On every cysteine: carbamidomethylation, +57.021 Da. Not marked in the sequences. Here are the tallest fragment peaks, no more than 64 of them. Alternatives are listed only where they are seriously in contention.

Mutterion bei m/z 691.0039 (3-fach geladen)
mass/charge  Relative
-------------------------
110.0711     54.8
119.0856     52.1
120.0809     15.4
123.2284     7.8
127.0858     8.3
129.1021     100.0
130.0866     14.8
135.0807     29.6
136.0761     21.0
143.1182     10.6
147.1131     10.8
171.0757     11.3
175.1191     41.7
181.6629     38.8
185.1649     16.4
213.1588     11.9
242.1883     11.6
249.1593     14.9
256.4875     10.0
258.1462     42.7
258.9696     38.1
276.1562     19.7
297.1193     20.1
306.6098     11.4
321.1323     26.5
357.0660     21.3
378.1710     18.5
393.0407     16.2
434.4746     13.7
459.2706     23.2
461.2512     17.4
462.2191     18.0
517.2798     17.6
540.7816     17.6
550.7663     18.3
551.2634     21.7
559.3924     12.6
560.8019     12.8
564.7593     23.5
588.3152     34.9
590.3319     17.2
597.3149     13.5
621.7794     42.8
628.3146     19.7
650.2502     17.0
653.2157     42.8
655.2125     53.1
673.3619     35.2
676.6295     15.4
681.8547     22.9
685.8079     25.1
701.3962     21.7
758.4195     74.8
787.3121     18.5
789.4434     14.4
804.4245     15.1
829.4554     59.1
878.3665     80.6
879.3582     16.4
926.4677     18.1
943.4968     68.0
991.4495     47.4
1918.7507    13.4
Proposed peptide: [Gln->pyro-Glu]-QGQTDHLDLHNAGLEVQGR - firm
Formula: C86H135N29O31 | Precursor error: +1.0 ppm | Matched intensity: 40% | Bond coverage: 11 of 18 | Organism: Mycobacterium tuberculosis
Matched peaks:
imm H	110.0711
y1	175.1191
b3	297.1193
y4	459.2706
y10^2+	540.7816
b10^2+	564.7593
y5	588.3152
b11^2+	621.7794
b6	650.2502
b13^2+	685.8079
y6	701.3962
y7	758.4195
y8	829.4554
b8	878.3665
y9-NH3	926.4677
y9	943.4968
b9	991.4495

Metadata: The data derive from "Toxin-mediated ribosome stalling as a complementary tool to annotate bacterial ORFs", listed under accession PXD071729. The sample was taken from Mycobacterium tuberculosis H37Rv. Digest: trypsin. The instrument in this experiment was Orbitrap Eclipse.